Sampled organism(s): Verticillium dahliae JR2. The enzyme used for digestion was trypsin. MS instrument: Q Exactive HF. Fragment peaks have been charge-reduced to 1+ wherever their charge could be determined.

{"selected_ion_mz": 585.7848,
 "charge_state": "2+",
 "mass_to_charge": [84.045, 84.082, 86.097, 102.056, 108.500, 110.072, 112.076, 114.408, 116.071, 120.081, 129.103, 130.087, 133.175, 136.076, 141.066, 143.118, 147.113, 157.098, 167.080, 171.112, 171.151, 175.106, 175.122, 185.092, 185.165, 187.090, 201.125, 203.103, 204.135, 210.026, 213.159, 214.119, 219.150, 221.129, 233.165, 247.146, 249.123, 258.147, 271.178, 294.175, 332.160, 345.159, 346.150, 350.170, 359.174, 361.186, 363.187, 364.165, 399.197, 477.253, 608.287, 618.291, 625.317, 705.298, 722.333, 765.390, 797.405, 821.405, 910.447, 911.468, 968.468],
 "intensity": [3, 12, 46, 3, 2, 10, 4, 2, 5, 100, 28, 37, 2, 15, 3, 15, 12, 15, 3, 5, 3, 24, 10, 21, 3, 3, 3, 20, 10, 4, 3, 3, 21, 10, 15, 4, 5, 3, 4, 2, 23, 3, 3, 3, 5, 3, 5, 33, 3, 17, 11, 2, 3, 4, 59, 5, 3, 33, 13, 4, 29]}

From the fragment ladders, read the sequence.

Neutral mass 1169.555 Da (precursor m/z 585.7848, 2+).

y series, read from the C-terminus, starting from water plus a proton (19.018):
y1 147.113: +128.095 = K
y2 204.135: +57.022 = G
y3 364.165: +160.030 = C(+57.02)
y4 477.253: +113.088 = L/I
y5 608.287: +131.034 = M
y6 722.333: +114.046 = N
y7 821.405: +99.072 = V
y8 968.468: +147.063 = F
Beyond the last y ion, up to the whole peptide (MH+): 202.09 = a gap consistent with A + M, or T + T

b ladder (N-terminus first), start = proton (1.007):
b2 203.103: +202.096 = a gap consistent with A + M, or T + T
b3 350.170: +147.067 = F

From these steps alone: [202.096 Da]FVNMLC(cam)GK. L = Leu or Ile.

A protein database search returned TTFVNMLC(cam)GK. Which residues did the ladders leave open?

The gap of 202.096 is TT, calculated 202.095.
Peptide mass: 1169.557 Da (calculated).

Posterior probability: 0.99
Matched peaks: 120.081 [immonium F], 722.333 [y6], 86.097 [immonium L/I], 130.087 [y1-NH3], 821.405 [y7], 364.165 [y3], 968.468 [y8], 129.103 [y1-H2O], 175.106 [a2], 332.160 [b3-H2O], 219.150 [internal FV-CO], 185.092 [b2-H2O], 203.103 [b2], 477.253 [y4], 147.113 [y1], 84.082 [immonium K-NH3], 608.287 [y5], 221.129 [internal TF-CO], 204.135 [y2], 359.174 [internal NML], 249.123 [internal TF], 705.298 [y6-NH3], 247.146 [internal FV], 350.170 [b3], 214.119 [internal VN], 345.159 [internal VNM], 361.186 [internal FVN]